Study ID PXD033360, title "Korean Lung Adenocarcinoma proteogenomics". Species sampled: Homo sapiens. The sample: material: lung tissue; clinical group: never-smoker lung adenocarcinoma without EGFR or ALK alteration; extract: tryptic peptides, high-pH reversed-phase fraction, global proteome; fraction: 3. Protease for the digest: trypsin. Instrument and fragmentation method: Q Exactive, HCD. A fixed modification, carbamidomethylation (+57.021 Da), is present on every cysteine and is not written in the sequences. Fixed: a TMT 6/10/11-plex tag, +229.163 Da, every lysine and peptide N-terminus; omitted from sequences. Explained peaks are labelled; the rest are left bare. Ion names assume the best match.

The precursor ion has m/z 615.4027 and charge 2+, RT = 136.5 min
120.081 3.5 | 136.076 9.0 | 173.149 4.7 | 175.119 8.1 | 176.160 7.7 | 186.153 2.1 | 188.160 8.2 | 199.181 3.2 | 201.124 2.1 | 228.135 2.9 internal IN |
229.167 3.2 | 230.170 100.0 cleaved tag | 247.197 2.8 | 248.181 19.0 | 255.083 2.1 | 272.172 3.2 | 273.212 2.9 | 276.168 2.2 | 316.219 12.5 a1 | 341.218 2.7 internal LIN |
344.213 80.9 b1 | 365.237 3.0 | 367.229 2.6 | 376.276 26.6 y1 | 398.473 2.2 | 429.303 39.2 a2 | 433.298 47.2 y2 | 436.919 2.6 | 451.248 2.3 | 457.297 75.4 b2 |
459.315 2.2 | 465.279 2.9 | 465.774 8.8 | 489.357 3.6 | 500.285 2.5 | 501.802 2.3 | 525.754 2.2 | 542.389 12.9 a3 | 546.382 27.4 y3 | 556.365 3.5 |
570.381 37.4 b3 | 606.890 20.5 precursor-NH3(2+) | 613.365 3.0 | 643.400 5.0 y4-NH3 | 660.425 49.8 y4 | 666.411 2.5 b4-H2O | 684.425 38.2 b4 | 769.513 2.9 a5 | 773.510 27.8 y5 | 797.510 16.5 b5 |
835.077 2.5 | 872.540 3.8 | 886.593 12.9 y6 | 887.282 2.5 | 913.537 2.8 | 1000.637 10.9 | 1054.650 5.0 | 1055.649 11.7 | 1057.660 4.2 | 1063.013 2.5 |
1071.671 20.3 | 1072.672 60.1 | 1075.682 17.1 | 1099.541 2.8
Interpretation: NLINLGK
Confidence: confident, 99%
Chemical formula: C50[13C]8H102N12[15N]2O14
Calculated monoisotopic mass: 1228.7909 Da
Bond coverage: 6 of 6
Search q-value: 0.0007
Protein: BAR/IMD domain-containing adapter protein 2-like 1 (BAIAP2L1, Q9UHR4)
Position in protein: 29-35
Protein's organism: Homo sapiens